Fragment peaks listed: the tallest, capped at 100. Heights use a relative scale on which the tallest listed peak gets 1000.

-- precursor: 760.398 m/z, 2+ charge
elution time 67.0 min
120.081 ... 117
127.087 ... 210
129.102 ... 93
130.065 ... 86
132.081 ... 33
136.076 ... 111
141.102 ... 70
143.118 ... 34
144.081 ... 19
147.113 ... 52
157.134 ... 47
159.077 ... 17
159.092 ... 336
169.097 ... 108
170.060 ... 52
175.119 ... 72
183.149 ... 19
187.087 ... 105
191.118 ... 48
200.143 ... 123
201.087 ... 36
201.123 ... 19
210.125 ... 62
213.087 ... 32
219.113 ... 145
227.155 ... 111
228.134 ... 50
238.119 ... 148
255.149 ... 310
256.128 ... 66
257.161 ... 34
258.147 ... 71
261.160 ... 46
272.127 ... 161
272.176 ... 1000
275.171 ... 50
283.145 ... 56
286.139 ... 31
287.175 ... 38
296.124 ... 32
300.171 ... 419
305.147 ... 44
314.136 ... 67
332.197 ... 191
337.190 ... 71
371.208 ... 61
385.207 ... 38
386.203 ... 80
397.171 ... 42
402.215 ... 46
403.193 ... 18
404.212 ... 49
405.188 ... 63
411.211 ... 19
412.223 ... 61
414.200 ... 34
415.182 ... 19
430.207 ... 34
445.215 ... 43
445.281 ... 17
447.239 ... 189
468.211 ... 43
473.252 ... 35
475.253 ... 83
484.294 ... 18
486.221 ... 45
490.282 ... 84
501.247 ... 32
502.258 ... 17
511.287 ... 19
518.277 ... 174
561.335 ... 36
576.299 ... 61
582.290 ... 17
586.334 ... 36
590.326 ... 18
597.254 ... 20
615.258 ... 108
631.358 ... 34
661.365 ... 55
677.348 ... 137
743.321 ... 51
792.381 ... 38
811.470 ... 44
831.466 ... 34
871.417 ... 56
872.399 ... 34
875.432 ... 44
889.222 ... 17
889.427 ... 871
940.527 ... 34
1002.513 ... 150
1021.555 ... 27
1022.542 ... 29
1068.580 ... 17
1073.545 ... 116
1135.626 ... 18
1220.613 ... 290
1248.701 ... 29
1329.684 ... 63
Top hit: WIFALPDTTAEQK [99%]
Formula: C71H106N16O21
Theoretical neutral mass: 1518.7718 Da
Intensity explained: 61%
Bond coverage: 11 of 12
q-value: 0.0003
Neutral mass: 1518.781 Da
Residues whose order the peaks leave open: W1-I2
Fragment ions: 272.176 = a2, 889.427 = y8, 300.171 = b2, 159.092 = immonium W, 1220.613 = y11, 332.197 = int IFA, 447.239 = b3, 518.277 = b4, 1002.513 = y9, 219.113 = int FA, 677.348 = y6, 120.081 = immonium F, 1073.545 = y10, 615.258 = int PDTTAE, 129.102 = y1-H2O, 490.282 = a4, 475.253 = y4, 386.203 = y3-H2O, 258.147 = y2-NH3, 314.136 = int PDT, 576.299 = y5, 871.417 = y8-H2O, 147.113 = y1, 275.171 = y2, 404.212 = y3, 191.118 = int FA-CO, 261.160 = int IF, 486.221 = int PDTTA, 445.215 = y8++, 792.381 = y7, 201.087 = int AE, 872.399 = y8-NH3, 631.358 = b5, 257.161 = y2-H2O, 213.087 = int PD, 296.124 = int PDT-H2O, 415.182 = int PDTT, 445.281 = int IFAL

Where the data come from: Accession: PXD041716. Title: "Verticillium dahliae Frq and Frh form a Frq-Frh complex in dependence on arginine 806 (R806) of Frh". Species sampled: Verticillium dahliae JR2. Proteolysis: trypsin. Instrument: Q Exactive HF (fragmentation by HCD).